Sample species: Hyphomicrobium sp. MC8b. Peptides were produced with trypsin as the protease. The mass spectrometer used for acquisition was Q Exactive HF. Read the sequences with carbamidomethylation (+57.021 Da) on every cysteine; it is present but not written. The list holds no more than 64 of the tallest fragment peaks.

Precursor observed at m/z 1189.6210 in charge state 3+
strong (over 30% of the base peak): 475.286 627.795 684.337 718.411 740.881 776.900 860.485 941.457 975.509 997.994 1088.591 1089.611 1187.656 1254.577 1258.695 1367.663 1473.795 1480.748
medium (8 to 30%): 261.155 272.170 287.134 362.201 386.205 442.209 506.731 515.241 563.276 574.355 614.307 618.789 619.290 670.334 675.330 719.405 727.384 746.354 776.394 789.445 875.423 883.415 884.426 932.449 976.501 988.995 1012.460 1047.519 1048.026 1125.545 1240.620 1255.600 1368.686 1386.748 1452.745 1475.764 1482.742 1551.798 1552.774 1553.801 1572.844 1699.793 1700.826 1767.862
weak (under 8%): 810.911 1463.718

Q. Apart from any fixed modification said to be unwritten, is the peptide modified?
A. No modification to report.

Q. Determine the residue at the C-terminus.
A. Lysine (K).

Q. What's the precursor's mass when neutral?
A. A neutral mass of 3565.841 Da follows from (m/z − 1.00728) × 3.

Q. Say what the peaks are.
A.
m/z 261.155: y2+
m/z 287.134: int(SQA)
m/z 362.201: y3+
m/z 386.205: int(VSQA)
m/z 442.209: b7++
m/z 475.286: y4+
m/z 506.731: b8++
m/z 563.276: b9++
m/z 574.355: y5+
m/z 618.789: b10-H2O++
m/z 619.290: b10-NH3++
m/z 627.795: b10++
m/z 675.330: b11-H2O++
m/z 684.337: b11++
m/z 718.411: y7+
m/z 740.881: b12++
m/z 746.354: b6+
m/z 776.394: b13++
m/z 776.900: b13++ iso1
m/z 789.445: y8+
m/z 810.911: b14-H2O++
m/z 860.485: y9+
m/z 875.423: b15-H2O++
m/z 883.415: b7+
m/z 884.426: b15++
m/z 932.449: b16-H2O++
m/z 941.457: b16++
m/z 975.509: y10+
m/z 988.995: b17-H2O++
m/z 997.994: b17++
m/z 1012.460: b8+
m/z 1047.519: b18++
m/z 1048.026: b18++ iso1
m/z 1088.591: y11+
m/z 1125.545: b9+
m/z 1187.656: y12+
m/z 1254.577: b10+
m/z 1258.695: y13+
m/z 1367.663: b11+
m/z 1386.748: y14+
m/z 1452.745: a12+
m/z 1463.718: b12-NH3+
m/z 1473.795: y15+
m/z 1480.748: b12+
m/z 1551.798: b13+
m/z 1572.844: y16+
m/z 1767.862: b15+

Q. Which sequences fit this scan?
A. EFGRQQHEIELIASENIVSQAVLDAAGSVLTNK
Confidence in the match: 0.99